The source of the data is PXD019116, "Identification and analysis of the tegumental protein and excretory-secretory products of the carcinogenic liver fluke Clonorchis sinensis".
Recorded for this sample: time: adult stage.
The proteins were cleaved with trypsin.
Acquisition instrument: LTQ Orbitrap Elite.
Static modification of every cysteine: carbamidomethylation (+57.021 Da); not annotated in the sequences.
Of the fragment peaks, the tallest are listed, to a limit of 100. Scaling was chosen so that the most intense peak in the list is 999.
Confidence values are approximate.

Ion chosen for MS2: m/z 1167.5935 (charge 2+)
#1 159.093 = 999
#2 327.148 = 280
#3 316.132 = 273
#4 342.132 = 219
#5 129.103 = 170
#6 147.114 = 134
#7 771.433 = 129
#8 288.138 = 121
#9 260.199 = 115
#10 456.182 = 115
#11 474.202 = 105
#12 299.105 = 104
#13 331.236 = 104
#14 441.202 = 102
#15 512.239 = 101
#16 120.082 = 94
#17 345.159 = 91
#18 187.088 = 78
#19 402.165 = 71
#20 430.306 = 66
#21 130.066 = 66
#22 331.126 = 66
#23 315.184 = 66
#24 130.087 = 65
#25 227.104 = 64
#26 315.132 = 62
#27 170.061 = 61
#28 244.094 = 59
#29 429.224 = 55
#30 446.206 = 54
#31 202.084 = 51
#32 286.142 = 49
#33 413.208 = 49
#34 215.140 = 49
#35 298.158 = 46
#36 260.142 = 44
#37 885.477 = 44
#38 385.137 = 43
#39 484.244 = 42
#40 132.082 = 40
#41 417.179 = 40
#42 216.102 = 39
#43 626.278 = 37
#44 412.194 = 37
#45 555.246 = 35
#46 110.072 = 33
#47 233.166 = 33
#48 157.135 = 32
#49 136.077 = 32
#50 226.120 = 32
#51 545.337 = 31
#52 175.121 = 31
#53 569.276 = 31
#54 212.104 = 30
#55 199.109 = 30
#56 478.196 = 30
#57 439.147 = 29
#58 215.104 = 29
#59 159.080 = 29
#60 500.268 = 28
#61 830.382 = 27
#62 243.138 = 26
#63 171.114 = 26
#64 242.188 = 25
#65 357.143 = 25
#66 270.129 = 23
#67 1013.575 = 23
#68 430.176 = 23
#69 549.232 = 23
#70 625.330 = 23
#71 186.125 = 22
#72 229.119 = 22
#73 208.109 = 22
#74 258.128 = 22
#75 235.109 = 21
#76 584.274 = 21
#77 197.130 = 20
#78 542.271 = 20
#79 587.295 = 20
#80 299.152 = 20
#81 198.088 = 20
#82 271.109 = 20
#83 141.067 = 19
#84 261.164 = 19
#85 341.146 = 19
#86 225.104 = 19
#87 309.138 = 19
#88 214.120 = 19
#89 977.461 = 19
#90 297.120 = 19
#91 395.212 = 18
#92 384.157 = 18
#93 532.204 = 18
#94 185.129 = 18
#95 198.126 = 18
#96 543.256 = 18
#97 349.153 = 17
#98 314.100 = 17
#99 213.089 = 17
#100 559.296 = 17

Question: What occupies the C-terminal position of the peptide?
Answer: Lysine, symbol K.

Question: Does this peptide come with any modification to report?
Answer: None.

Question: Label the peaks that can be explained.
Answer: 159.093 [Imm-W] | 327.148 [b3-H2O] | 316.132 [int. WE] | 342.132 [int. PED] | 129.103 [y1-H2O] | 147.114 [y1] | 771.433 [y7] | 288.138 [int. TW] | 260.199 [y2] | 474.202 [b4] | 331.236 [y3] | 441.202 [int. PEDV] | 512.239 [int. PEDVA] | 120.082 [Imm-F] | 345.159 [b3] | 402.165 [int. SNEA] | 430.306 [y4] | 331.126 [int. SNE] | 315.184 [int. WK] | 130.087 [y1-NH3] | 227.104 [int. PE] | 315.132 [int. NEA] | 244.094 [int. NE] | 446.206 [a4] | 202.084 [int. SN] | 286.142 [int. DVA] | 215.140 [int. EL-CO] | 260.142 [int. TW-CO] | 885.477 [y8] | 417.179 [int. TWE] | 233.166 [int. LF-CO] | 157.135 [int. AL-CO] | 545.337 [y5] | 569.276 [b5-H2O] | 212.104 [int. NP] | 199.109 [int. PE-CO] | 478.196 [int. FSNE] | 215.104 [int. DV] | 159.080 [b2] | 500.268 [int. AWKN] | 243.138 [int. EL] | 171.114 [int. VA] | 242.188 [y2-H2O] | 1013.575 [y9] | 258.128 [int. AW] | 235.109 [int. FS] | 141.067 [b2-H2O] | 261.164 [int. LF] | 341.146 [int. NPE] | 297.120 [int. NEA-H2O] | 185.129 [int. AL] | 349.153 [int. FSN]

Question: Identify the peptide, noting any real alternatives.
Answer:
#1 GTWELFSNEAWKNPEDVALK | 99%

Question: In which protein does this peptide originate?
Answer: Calreticulin (CLF_112574, G7YWM1, Clonorchis sinensis), residues 176 to 195; number of other genes with the same peptide: 2.

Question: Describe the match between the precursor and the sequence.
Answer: With a calculated m/z of 1167.5737, the error comes to +17.0 ppm.

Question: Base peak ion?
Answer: The ion observed at m/z 159.093 is Imm-W. It represents the immonium ion of tryptophan.

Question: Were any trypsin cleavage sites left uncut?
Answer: 1 skipped, after K12.